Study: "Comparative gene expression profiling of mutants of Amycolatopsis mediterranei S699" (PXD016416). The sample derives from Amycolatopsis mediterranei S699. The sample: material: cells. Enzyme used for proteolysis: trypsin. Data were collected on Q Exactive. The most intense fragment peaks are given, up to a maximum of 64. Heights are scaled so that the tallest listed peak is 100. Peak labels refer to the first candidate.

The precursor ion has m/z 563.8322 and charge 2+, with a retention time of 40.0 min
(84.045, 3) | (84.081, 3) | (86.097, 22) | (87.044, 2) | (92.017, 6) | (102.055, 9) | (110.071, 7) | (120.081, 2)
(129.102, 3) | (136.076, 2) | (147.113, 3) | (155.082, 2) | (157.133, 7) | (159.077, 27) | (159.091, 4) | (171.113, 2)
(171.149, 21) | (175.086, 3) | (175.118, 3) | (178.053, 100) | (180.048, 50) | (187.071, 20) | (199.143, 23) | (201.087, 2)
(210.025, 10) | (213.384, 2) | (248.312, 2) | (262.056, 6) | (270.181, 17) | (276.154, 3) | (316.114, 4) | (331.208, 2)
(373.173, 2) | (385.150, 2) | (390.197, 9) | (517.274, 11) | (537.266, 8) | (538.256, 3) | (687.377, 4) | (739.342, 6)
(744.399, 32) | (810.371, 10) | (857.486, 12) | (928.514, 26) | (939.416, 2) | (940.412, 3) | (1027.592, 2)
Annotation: 175.118 y(1), 331.208 y(3), 517.274 y(5), 687.377 y(7), 744.399 y(8), 857.486 y(9), 928.514 y(10), 1027.592 y(11), 199.143 b(2), 270.181 b(3), 171.149 a(2), 84.045 Imm-E-18, 86.097 Imm-L/I, 102.055 Imm-E
Top hit: VVALGGIGEVGR, probability 0.99
Modifications: none
Chemical formula: C49H87N15O15
Calculated mass: 1125.6506 Da
Cleavages seen: 8 of 11
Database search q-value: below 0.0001
From protein: Ribonuclease J (rnj, A0A9R0UBD9)
Observed mass: 1125.650 Da
Order not shown by the fragments: G6-I7, G8-E9, V10-G11